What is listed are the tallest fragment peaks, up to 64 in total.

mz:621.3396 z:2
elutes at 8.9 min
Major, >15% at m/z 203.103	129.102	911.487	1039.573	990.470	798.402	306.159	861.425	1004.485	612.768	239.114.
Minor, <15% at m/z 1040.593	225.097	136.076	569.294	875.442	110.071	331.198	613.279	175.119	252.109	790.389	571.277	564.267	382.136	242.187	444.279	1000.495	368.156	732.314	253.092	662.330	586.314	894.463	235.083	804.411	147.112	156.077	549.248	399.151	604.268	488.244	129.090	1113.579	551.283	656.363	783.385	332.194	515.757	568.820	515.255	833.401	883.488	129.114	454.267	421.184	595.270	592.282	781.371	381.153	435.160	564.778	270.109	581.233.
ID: KLETNPDIKPS (very strong)
Elemental formula: C54H92N14O19 | Monoisotopic mass: 1240.6663 Da | Precursor mass error: -1.3 ppm | Bonds covered: 7 of 10 | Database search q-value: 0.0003 | Protein match: Guanine nucleotide-binding protein-like 3 (GNL3, Q9BVP2) | Stretches of unproven order: E3-N5, P6-D7
Fragment matches: y2 = 203.103, b2 = 242.187, y3 = 331.198, y4 = 444.279, b4-H2O = 454.267, b10++ = 568.820, b5-NH3 = 569.294, b5 = 586.314, y6 = 656.363, b7-NH3 = 781.371, b7 = 798.402, a8 = 883.488, b8-NH3 = 894.463, b8 = 911.487, y9 = 1000.495, b9 = 1039.573, y10 = 1113.579

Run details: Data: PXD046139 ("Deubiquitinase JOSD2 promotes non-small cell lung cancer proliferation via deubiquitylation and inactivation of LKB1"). The sample was prepared from Homo sapiens. Conditions of this sample: material: cell lysate affinity pull-down. Digestion of the proteins employed trypsin. How were the spectra acquired? On Q Exactive Plus, using HCD.